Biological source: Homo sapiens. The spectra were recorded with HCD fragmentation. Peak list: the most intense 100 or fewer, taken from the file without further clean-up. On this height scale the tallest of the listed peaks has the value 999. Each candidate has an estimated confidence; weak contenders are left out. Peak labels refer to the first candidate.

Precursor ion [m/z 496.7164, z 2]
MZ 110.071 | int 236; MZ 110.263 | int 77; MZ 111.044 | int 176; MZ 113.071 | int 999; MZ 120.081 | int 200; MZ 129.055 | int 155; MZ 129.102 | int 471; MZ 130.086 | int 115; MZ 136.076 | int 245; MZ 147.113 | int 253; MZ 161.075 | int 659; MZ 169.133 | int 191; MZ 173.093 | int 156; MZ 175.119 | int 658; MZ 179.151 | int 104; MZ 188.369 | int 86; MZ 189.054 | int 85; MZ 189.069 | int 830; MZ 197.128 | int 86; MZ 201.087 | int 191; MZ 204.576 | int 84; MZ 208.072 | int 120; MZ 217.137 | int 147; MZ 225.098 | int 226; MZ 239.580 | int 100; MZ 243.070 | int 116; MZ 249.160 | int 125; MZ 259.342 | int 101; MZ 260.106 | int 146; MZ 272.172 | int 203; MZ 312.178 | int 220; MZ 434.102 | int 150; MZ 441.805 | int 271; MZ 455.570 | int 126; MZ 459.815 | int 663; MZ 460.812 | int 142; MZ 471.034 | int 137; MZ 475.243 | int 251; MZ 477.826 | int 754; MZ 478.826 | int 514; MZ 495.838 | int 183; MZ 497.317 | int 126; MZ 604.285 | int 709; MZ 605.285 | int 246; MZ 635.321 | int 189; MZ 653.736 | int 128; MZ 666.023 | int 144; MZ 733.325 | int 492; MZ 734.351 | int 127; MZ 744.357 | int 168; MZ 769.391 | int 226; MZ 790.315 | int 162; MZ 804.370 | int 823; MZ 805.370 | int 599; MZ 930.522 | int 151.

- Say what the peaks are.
  * 175.119 = y1
* 312.178 = y2
* 475.243 = y3
* 604.285 = y4
* 733.325 = y5
* 804.370 = y6
* 189.069 = b2
* 260.106 = b3
* 161.075 = a2
* 110.071 = imm(H)
* 136.076 = imm(Y)
* 605.285 = y4 13C
* 805.370 = y6 13C

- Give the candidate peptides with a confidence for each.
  {"GMAEEYHR": "very strong, 99%"}

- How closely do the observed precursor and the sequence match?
  Calculated m/z: 496.7164; error: +0.1 ppm.